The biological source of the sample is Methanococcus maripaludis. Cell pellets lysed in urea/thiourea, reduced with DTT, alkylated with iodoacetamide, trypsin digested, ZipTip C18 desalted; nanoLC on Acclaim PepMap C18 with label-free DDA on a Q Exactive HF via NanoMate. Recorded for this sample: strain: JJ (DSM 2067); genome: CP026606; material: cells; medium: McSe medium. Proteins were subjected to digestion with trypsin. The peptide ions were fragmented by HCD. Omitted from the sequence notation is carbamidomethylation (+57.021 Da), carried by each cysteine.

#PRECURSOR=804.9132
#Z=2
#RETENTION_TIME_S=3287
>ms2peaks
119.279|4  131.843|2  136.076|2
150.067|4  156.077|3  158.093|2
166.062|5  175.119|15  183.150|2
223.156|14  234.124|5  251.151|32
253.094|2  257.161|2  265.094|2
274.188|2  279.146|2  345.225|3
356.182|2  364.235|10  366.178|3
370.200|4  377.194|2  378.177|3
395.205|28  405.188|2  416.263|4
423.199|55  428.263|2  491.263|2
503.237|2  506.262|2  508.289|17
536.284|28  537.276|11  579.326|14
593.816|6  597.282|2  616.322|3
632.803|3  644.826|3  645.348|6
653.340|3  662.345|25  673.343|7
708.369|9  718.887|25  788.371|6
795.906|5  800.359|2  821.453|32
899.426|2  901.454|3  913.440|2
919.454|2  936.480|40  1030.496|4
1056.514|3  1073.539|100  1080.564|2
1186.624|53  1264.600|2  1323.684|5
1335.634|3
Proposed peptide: GDIHLHDLEYAAVR
Chance of being right: 0.99
Mods: none; Formula: C71H109N21O22; Theoretical neutral mass: 1607.8056 Da; Bonds covered: 12 of 13; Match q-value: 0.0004; Measured neutral mass: 1607.812 Da
Ions assigned: Imm-Y at 136.076, y1-NH3 at 158.093, y1 at 175.119, int(IH-CO) at 223.156, int(IH) at 251.151, int(HD) at 253.094, y2-NH3 at 257.161, y2 at 274.188, y3 at 345.225, int(IHL) at 364.235, int(DIH) at 366.178, a4 at 395.205, b4-H2O at 405.188, y4 at 416.263, b4 at 423.199, int(HLHD) at 503.237, a5 at 508.289, b5 at 536.284, y9^2+ at 537.276, y5 at 579.326, y10^2+ at 593.816, b10^2+ at 597.282, b11^2+ at 632.803, a6 at 645.348, y11-H2O^2+ at 653.340, y11^2+ at 662.345, b6 at 673.343, y6 at 708.369, y12^2+ at 718.887, b7 at 788.371, precursor-H2O^2+ at 795.906, y7 at 821.453, b8 at 901.454, y8-NH3 at 919.454, y8 at 936.480, b9 at 1030.496, y9-NH3 at 1056.514, y9 at 1073.539, y10 at 1186.624, b11 at 1264.600, y11 at 1323.684, b12 at 1335.634